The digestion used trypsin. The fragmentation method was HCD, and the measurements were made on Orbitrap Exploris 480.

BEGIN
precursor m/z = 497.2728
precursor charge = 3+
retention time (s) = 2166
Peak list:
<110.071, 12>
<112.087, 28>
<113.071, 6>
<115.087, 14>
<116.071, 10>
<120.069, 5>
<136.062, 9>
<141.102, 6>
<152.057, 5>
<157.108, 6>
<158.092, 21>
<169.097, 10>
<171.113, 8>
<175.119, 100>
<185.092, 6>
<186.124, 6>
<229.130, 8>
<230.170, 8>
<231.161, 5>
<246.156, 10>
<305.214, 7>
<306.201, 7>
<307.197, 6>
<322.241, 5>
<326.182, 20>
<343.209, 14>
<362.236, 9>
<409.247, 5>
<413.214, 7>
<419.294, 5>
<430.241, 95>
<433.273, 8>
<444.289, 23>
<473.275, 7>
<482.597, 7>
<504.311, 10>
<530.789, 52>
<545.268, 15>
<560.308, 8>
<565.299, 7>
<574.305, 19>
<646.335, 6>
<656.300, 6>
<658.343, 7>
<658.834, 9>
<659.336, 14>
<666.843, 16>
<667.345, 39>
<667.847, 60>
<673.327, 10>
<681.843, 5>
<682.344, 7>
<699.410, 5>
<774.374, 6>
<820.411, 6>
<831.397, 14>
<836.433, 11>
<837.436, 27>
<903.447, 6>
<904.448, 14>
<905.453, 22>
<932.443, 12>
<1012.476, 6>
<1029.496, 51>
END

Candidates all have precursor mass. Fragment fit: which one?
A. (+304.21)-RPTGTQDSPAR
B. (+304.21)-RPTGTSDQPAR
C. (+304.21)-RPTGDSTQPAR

A, which is (+304.21)-RPTGTQDSPAR. Compare the matched b and y ions: 15 for A, 12 for B and 11 for C.

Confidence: 99%
Ions assigned:
mz,ion
112.087,immonium R-NH3
141.102,int PA-CO
157.108,y1-H2O
158.092,y1-NH3
169.097,int PA
175.119,y1
185.092,int SP
229.130,y2-NH3
231.161,b1^2
246.156,y2
305.214,whole tag
326.182,y3-NH3
343.209,y3
409.247,b5^2
413.214,y4-NH3
430.241,y4
473.275,b6^2
530.789,b7^2
545.268,y5
565.299,b8-H2O^2
574.305,b8^2
656.300,y6-NH3
673.327,y6
699.410,b4-NH3
774.374,y7
831.397,y8
932.443,y9
1012.476,y10-NH3
1029.496,y10